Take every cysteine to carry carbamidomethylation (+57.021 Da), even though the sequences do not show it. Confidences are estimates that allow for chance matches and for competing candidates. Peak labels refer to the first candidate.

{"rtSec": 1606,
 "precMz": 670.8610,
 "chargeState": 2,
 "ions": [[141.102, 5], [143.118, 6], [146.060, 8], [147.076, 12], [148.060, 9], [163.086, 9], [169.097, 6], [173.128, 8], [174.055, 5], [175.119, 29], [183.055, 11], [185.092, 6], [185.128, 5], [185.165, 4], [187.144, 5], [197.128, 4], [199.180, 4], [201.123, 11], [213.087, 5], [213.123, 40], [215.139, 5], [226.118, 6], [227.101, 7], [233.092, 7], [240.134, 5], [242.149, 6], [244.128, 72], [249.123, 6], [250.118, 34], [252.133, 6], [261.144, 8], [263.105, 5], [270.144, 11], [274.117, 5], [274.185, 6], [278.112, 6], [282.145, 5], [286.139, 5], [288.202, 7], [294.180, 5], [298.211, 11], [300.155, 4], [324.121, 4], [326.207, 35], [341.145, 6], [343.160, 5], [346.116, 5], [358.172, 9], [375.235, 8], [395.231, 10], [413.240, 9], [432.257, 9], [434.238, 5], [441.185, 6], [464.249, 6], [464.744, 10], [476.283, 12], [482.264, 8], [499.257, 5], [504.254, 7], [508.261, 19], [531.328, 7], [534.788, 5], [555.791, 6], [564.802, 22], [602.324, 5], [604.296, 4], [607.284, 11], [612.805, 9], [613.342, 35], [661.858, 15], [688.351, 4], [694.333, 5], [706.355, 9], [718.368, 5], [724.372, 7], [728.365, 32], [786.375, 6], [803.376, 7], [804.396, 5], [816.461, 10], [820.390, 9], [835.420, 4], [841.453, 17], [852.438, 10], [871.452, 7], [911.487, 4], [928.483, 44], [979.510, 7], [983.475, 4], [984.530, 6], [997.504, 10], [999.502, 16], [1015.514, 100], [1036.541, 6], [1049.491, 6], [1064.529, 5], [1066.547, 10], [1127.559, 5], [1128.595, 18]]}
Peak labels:
  175.119 y1
  288.202 y2
  375.235 y3
  476.283 y4
  613.342 y5
  728.365 y6
  841.453 y7
  928.483 y8
  464.744 y8++
  1015.514 y9
  508.261 y9++
  1128.595 y10
  564.802 y10++
  213.123 b2
  326.207 b3
  413.240 b4
  997.504 y9-H2O
  499.257 y9-H2O++
  555.791 y10-H2O++
  395.231 b4-H2O
  482.264 b5-H2O
  185.128 a2
  298.211 a3
  661.858 prec-H2O++
  173.128 LS-CO internal
  201.123 LS internal
Rank 1: (+42.01)-GLLSSLDHTSIR, 99%
Modifications: acetylation on the N-terminus
Elemental formula: C57H97N17O20
Theoretical neutral mass: 1339.7096 Da
Error: -1.6 ppm
Matched intensity: 48%
Bonds covered: 10 of 11
From protein: Cytochrome c1, heme protein, mitochondrial (CYC1, P08574)
Position in protein: 100-111
Residues whose order the peaks leave open: G1-L2

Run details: The origin of the sample is Homo sapiens. Conditions of this sample: run type: fraction series; strain: Jurkat; material: cell lysate; extract: ubiquitinated peptides (COFRADIC enrichment); method: Q Exactive. For digestion, trypsin was used. How were the ions fragmented? By HCD.